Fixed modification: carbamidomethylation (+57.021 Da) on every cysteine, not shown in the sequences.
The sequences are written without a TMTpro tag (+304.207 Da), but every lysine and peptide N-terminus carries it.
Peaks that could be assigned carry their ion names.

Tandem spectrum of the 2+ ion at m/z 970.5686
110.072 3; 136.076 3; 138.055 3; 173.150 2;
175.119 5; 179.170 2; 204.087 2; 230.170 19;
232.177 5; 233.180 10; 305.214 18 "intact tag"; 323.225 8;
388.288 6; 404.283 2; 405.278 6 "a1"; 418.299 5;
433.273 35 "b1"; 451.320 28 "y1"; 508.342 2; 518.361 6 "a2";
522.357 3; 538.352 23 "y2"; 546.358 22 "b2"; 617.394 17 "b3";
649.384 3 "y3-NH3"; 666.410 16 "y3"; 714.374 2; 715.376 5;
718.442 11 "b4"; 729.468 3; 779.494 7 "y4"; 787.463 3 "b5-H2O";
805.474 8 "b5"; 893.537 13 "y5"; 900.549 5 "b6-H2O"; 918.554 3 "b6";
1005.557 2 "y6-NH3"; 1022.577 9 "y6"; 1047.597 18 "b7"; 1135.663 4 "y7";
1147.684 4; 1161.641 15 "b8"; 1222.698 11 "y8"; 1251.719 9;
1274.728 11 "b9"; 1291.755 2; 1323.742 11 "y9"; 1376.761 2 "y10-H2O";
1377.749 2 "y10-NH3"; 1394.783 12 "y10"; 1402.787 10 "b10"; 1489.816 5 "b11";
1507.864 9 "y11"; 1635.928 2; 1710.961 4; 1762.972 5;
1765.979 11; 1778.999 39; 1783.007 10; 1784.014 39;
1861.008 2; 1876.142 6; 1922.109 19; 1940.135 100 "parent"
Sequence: QIATSLQ(deam)NLQSK, firm
Modifications: deamidation on Q7
Calculated monoisotopic mass: 1939.1235 Da
Error: -0.5 ppm
Backbone bonds with an ion: 11 of 11
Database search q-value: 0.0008
From protein: Vinculin (VCL, A0A9F2N7E9)
Protein's organism: Python bivittatus
Observed mass: 1939.123 Da
Stretches of unproven order: none

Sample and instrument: This sample is of Python bivittatus origin. Recorded for this sample: material: heart ventricle tissue; mixed: pooled feeding timepoints (TMT multiplex). Proteolytic enzyme: trypsin. The data come from Q Exactive HF-X. Fragments with a clear isotope pattern were recalculated as singly charged ions.